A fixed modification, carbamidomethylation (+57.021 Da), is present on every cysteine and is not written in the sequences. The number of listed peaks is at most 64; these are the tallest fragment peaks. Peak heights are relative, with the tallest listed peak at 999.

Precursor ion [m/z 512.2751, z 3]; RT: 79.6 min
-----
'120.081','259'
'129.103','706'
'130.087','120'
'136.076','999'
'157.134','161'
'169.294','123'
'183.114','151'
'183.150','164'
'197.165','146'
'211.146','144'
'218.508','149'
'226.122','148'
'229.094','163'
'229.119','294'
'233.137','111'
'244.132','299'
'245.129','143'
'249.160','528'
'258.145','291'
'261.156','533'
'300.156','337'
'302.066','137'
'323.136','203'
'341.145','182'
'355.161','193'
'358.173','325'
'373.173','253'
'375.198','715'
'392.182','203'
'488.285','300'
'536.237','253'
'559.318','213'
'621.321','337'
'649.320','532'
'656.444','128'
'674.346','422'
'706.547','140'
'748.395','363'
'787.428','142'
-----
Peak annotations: y1-H2O at 129.103, y1-NH3 at 130.087, immonium Y at 136.076, int(NN) at 229.094, int(LD) at 229.119, y2-NH3 at 244.132, b2 at 258.145, y2 at 261.156, int(LDA) at 300.156, b3-H2O at 355.161, y3-NH3 at 358.173, b3 at 373.173, y3 at 375.198, int(DYL) at 392.182, y4 at 488.285, b4 at 536.237, y5 at 559.318, a5 at 621.321, b5 at 649.320, y6 at 674.346, b6 at 748.395, y7 at 787.428
Top hit: KEDYLVLDAINNK (prob. 0.99)
Elemental formula: C68H111N17O23; Precursor error: -0.3 ppm; Precursor neutral mass: 1533.803 Da; Residues whose order the peaks leave open: K1-E2, N12-K13

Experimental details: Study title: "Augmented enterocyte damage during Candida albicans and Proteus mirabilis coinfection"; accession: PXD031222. The study covers Candida albicans and Proteus mirabilis HI4320. The sample: strain: HI4320; medium: KBM cell culture medium; treatment: none (unconditioned medium); time: 5 h. Cleavage enzyme: trypsin. Instrument of acquisition: Q Exactive HF.